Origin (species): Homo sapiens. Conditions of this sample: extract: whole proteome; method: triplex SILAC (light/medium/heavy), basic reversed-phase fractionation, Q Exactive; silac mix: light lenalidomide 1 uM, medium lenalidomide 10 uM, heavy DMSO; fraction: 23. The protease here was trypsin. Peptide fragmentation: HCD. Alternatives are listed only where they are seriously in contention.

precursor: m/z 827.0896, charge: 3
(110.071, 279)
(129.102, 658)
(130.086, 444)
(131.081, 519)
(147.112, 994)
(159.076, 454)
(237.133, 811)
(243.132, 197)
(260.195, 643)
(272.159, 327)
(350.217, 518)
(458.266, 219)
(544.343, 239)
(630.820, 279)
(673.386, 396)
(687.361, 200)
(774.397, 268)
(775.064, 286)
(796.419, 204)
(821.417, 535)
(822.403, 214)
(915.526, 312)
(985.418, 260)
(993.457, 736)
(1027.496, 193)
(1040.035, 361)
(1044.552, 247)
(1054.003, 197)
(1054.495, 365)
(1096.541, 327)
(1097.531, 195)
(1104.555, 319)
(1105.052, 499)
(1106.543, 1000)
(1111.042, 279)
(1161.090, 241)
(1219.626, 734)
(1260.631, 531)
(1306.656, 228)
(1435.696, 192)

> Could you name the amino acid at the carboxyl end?
Lysine (K)

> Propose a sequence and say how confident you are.
1. SALESGRYELLSEENKENGIIK (confident, 99%)

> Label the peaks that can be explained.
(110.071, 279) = ?
(129.102, 658) = y1-H2O
(130.086, 444) = y1-NH3
(131.081, 519) = a2
(147.112, 994) = y1
(159.076, 454) = b2
(237.133, 811) = ?
(243.132, 197) = internal LE
(260.195, 643) = y2
(272.159, 327) = b3
(350.217, 518) = ?
(458.266, 219) = y8++
(544.343, 239) = y5
(630.820, 279) = y11++
(673.386, 396) = y6
(687.361, 200) = y12++
(774.397, 268) = y20+++
(775.064, 286) = ?
(796.419, 204) = ?
(821.417, 535) = p-NH3+++
(822.403, 214) = ?
(915.526, 312) = y8
(985.418, 260) = ?
(993.457, 736) = b9
(1027.496, 193) = ?
(1040.035, 361) = y18++
(1044.552, 247) = y9
(1054.003, 197) = b19++
(1054.495, 365) = ?
(1096.541, 327) = ?
(1097.531, 195) = ?
(1104.555, 319) = y19++
(1105.052, 499) = y19++ iso1
(1106.543, 1000) = b10
(1111.042, 279) = ?
(1161.090, 241) = y20++
(1219.626, 734) = b11
(1260.631, 531) = y11
(1306.656, 228) = b12
(1435.696, 192) = b13